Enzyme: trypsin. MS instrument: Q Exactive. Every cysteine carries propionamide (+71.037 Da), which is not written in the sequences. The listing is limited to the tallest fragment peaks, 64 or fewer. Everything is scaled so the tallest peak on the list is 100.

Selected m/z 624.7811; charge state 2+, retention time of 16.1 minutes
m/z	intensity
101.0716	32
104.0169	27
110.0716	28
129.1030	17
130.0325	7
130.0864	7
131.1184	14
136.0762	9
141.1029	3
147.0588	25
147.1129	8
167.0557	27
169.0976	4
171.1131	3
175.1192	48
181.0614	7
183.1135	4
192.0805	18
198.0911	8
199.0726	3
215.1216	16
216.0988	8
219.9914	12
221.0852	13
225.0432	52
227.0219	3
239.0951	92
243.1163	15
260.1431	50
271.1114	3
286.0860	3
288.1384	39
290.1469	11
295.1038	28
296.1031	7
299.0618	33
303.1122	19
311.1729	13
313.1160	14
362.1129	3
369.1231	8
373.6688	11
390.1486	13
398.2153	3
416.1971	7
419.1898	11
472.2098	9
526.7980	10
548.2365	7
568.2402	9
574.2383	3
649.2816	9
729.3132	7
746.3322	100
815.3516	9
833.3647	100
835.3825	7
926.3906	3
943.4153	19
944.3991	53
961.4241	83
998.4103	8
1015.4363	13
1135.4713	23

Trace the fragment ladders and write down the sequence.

The precursor is at m/z 624.7811, its charge is 2+, and its neutral mass is 1247.548 Da.

Beginning at water plus a proton (19.018), read the y ions from the C-terminus:
y1 175.1192: +156.1014 = R
y2 290.1469: +115.0277 = D
y3 419.1898: +129.0429 = E
y4 548.2365: +129.0467 = E
y5 649.2816: +101.0451 = T
y6 746.3322: +97.0506 = P
y7 833.3647: +87.0325 = S
y8 961.4241: +128.0594 = Q
y9 1135.4713: +174.0472 = C(+71.04)
Delta (MH+ - last y): 113.08 = L/I

b ions read from the N-terminal end; the starting point is a proton (1.007):
b2 288.1384: +287.1311 = a gap that fits C(+71.04) + L/I, or M + R, or T + W (order open)
b3 416.1971: +128.0587 = Q

Spectrum assigned to ICQSPTEEDR (calc. 1247.545 Da). The steps do not tell L from I, so the letters chosen there are not shown by the ladders.

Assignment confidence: almost certain
Identified fragments: {"101.07": "imm Q", "175.12": "y1", "216.10": "int QS", "260.14": "a2", "288.14": "b2", "290.15": "y2", "303.11": "int CQ", "373.67": "y6²⁺", "416.20": "b3", "419.19": "y3", "472.21": "y8-H2O²⁺", "548.24": "y4", "568.24": "y9²⁺", "649.28": "y5", "729.31": "y6-NH3", "746.33": "y6", "815.35": "y7-H2O", "833.36": "y7", "943.42": "y8-H2O", "944.40": "y8-NH3", "961.42": "y8", "1135.47": "y9"}